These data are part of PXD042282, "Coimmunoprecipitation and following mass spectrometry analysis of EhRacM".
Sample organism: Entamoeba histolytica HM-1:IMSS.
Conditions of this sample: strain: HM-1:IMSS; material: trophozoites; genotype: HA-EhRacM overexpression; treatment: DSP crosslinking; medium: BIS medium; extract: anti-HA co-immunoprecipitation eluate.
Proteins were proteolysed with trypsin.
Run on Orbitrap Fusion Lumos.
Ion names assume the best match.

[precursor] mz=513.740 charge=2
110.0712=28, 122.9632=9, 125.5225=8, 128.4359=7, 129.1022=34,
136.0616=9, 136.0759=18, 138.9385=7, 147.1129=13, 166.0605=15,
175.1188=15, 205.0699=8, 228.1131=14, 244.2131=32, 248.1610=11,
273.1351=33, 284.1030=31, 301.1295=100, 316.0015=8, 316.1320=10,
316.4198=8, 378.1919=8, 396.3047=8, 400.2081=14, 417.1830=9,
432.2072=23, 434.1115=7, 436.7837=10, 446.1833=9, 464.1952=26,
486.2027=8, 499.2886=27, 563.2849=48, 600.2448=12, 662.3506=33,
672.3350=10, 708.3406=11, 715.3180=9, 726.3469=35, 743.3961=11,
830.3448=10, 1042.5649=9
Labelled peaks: 110.0712 imm H; 129.1022 y1-H2O; 136.0759 imm Y; 147.1129 y1; 248.1610 y2; 273.1351 a2; 301.1295 b2; 316.1320 int. PAM[Oxidation]; 400.2081 y7-CH4SO++; 417.1830 int. PAM[Oxidation]T; 432.2072 y7++; 446.1833 b3-H2O; 464.1952 b3; 499.2886 y5-CH4SO; 563.2849 y5; 662.3506 y6-CH4SO; 708.3406 y6-H2O; 715.3180 b6-CH4SO; 726.3469 y6
Candidate: YHYPAM[Oxidation]TK
Probability correct: 99%
Formula: C47H67N11O13S
Calculated monoisotopic mass: 1025.4641 Da
Share of listed intensity explained: 65%
Source protein: RNAseL inhibitor-like protein, putative (EHI_156200, B1N3P0)
Precursor neutral mass: 1025.465 Da